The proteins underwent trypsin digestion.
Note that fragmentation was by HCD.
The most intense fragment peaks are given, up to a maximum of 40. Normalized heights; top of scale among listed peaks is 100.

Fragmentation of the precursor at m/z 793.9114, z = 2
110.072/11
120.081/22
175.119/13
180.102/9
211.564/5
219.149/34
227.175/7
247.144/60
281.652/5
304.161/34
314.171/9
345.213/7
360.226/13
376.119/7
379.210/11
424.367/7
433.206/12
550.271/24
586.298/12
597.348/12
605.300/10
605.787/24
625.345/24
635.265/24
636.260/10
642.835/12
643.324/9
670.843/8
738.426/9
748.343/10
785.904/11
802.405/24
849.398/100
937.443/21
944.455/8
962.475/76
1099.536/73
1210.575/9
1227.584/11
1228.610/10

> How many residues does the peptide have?
13 residues.

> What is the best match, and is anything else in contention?
VFIQHITLSDEER
Reliability: firm

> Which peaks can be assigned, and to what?
849.40  y7
962.48  y8
1099.54  y9
247.14  b2
304.16  y2
219.15  a2
605.79  y10-NH3++
625.35  b5
550.27  y9++
635.27  y5
120.08  imm. F
175.12  y1
360.23  b3
597.35  a5
433.21  y3
110.07  imm. H
379.21  int(IQH)
1227.58  y10
748.34  y6
605.30  y10-H2O++
1210.58  y10-NH3
738.43  b6
670.84  y11++
944.46  y8-H2O

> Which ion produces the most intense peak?
The peak at m/z 849.398 belongs to y7, i.e. the last 7 residues (TLSDEER), charge 1+.

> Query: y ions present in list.
y1, y2, y3, y5, y6, y7, y8, y9, y10 and y11.

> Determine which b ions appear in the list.
b2, b3, b5 and b6.